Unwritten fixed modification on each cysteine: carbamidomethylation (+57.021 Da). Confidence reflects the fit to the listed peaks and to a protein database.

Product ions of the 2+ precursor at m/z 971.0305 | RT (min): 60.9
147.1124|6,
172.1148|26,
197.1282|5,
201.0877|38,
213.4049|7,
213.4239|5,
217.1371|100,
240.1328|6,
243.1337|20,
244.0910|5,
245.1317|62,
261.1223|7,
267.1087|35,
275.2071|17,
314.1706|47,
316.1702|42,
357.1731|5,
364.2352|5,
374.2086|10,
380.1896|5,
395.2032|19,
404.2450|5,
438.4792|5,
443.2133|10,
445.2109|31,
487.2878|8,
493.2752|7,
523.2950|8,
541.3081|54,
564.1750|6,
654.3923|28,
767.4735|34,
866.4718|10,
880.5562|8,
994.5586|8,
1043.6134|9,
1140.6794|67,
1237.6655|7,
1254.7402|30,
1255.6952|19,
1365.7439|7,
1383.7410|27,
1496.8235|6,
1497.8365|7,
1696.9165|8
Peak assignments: 147.1124 y1; 201.0877 internal-AE; 217.1371 a2; 243.1337 internal-EL; 244.0910 internal-EN; 245.1317 b2; 261.1223 internal-PY; 267.1087 internal-HE; 275.2071 y2; 314.1706 internal-IAE; 316.1702 b3; 357.1731 internal-LEN; 364.2352 internal-LIH; 374.2086 internal-PYI; 380.1896 internal-IHE; 395.2032 internal-HEK; 404.2450 y3; 443.2133 internal-AELE; 445.2109 b4; 487.2878 internal-PYIL; 493.2752 internal-LIHE; 523.2950 y4-H2O; 541.3081 y4; 654.3923 y5; 767.4735 y6; 880.5562 y7; 1043.6134 y8; 1140.6794 y9; 1254.7402 y10; 1365.7439 y11-H2O; 1383.7410 y11; 1496.8235 y12; 1497.8365 y12 isotope; 1696.9165 y14
Proposed peptide: MIAELENPYILIHEKK [99%]
Modifications: none
Calculated monoisotopic mass: 1940.0441 Da
Error: +1.2 ppm
Matched intensity: 88%
Bonds covered: 14 of 15
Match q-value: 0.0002
Stretches of unproven order: M1-I2

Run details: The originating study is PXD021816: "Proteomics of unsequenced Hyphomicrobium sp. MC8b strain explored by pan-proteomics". The sample is from Hyphomicrobium sp. MC8b. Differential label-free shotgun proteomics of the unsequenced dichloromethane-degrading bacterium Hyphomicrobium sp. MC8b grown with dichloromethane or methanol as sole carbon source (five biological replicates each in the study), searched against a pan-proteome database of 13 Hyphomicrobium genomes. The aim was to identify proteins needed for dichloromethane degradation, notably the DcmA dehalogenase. Sample conditions: strain: MC8b; material: cells; medium: mineral minimal medium; time: exponential phase; genome: PRJEB40967. Digest: trypsin. MS instrument: Q Exactive HF.